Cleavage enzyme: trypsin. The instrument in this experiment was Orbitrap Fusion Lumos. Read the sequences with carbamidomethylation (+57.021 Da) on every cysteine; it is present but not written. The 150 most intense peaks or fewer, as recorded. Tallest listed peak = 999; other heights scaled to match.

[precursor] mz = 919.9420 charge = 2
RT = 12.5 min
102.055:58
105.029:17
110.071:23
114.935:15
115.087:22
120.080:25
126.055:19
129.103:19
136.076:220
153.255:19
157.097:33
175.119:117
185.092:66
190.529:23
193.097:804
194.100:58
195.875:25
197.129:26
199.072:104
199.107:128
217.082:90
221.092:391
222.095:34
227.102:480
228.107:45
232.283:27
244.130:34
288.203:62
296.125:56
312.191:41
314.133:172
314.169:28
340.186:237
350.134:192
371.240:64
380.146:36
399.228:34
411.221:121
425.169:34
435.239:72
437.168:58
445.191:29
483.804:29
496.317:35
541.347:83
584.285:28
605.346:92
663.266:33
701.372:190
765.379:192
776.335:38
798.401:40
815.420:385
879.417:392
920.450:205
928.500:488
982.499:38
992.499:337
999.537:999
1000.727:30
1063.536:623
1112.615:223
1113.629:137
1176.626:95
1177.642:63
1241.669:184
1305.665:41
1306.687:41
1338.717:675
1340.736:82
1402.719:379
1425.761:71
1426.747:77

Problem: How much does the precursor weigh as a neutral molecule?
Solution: The value is 1837.869 Da, the product of (m/z − 1.00728) and 2.

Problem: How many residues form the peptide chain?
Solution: A total of 16 residues.

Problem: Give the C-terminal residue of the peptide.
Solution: It is arginine (R).

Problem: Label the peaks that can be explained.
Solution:
ion	m/z
y1 +R	175.119
y2 +L	288.203
y3 +M(+15.99)	435.239
y5 +GI	605.346
y6 +C	765.379
y7 +N	879.417
y8 +L	992.499
y9 +A	1063.536
y10 +I	1176.626
y11 +E	1305.665
y12 +P	1402.719
b2 +GY	221.092
b3 +E	350.134
b4 +S	437.168
b6 +PE	663.266
y3-64	371.240
y5-64	541.347
y6-64	701.372
y7-64	815.420
y8-64	928.500
y9-64	999.537
y11-64	1241.669
y12-64	1338.717
y13-64	1425.761
a2	193.097
internal-SP-28	157.097
internal-SP	185.092
internal-ES-18	199.072
internal-PE-28	199.107
internal-ES	217.082
internal-PE	227.102
internal-ESP-18	296.125
internal-ESP	314.133
internal-EIA	314.169
internal-PEI	340.186
internal-YES	380.146
internal-PEIA	411.221
imm(E)	102.055
imm(Y)	136.076
a2 isotope	194.100
b2 isotope	222.095
internal-PE isotope	228.107

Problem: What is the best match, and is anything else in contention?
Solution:
1) GYESPEIALNCGIM(+15.99)LR (99%)

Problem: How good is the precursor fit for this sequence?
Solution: Using the theoretical m/z of 919.9424, one obtains an error of -0.4 ppm.

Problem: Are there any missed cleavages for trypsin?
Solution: None were missed.

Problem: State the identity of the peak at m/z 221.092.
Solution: The m/z 221.092 peak is b2, meaning the first 2 residues (GY), charge 1+.